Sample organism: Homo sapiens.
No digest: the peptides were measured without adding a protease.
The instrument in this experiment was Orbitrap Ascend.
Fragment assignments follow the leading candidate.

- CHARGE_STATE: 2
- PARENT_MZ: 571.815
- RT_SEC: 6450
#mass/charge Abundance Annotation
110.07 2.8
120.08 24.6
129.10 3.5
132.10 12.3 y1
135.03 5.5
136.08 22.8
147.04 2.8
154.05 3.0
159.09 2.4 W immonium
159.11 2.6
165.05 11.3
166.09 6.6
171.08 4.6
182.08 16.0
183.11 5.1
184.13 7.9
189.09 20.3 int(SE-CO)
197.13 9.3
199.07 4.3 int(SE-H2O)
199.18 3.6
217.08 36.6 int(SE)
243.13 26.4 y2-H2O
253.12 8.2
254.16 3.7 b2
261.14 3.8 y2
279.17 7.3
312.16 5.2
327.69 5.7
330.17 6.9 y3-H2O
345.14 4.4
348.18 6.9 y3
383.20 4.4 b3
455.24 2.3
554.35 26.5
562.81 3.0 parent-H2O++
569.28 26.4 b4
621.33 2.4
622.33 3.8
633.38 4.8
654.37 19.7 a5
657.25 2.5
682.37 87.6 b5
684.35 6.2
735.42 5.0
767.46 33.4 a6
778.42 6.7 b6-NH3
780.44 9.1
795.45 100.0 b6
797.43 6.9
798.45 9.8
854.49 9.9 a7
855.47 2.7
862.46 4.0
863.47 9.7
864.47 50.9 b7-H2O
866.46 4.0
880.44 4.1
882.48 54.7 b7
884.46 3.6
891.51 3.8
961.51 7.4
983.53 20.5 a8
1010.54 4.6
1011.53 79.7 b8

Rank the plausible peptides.
RPEWIISEL
ID confidence: 99%

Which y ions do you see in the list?
y1, y2 and y3.